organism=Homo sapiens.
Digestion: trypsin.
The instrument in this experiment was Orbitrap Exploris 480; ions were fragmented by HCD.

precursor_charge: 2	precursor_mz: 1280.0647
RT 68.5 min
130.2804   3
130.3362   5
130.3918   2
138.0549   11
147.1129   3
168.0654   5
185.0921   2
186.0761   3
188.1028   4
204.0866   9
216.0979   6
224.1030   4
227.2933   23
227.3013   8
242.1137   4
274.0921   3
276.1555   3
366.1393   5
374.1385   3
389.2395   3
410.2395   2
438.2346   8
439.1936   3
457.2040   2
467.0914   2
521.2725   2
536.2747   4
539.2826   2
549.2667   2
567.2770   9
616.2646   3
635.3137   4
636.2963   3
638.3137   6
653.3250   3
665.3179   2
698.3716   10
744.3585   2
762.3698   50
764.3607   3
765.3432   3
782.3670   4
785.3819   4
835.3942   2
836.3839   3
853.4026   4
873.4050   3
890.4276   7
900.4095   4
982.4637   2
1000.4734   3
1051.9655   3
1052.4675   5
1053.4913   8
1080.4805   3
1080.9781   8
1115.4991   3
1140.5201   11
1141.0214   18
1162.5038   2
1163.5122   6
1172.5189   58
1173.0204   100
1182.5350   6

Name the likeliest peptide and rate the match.
1. NTPSGPVEAFDFDEYQPEM[Oxidation]LEK (99%)

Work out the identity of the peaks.
y1 (147.1129), PS internal (185.0921), a2 (188.1028), b2 (216.0979), PSG-H2O internal (224.1030), PSG internal (242.1137), y2 (276.1555), PEM[Oxidation] internal (374.1385), y3 (389.2395), PSGPV internal (438.2346), b5-H2O (439.1936), b5 (457.2040), y4 (536.2747), PSGPVE internal (567.2770), PEM[Oxidation]LE internal (616.2646), b7-H2O (635.3137), b7-NH3 (636.2963), b7 (653.3250), y5 (665.3179), y6-CH4SO (698.3716), y6-H2O (744.3585), y6 (762.3698), b8-H2O (764.3607), b8-NH3 (765.3432), b8 (782.3670), b9-H2O (835.3942), b9-NH3 (836.3839), b9 (853.4026), y7-NH3 (873.4050), y7 (890.4276), b10-H2O (982.4637), b10 (1000.4734), y17^2+ (1051.9655), y17^2+ iso1 (1052.4675), y8 (1053.4913), y18^2+ (1080.4805), y18^2+ iso1 (1080.9781), b11 (1115.4991), y20-CH4SO^2+ (1140.5201), y20-CH4SO^2+ iso1 (1141.0214), y20-H2O^2+ (1163.5122), y20^2+ (1172.5189), y20^2+ iso1 (1173.0204), y9 (1182.5350)

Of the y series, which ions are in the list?
y1, y2, y3, y4, y5, y6, y7, y8, y9, y17, y18 and y20.

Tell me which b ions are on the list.
b2, b5, b7, b8, b9, b10 and b11.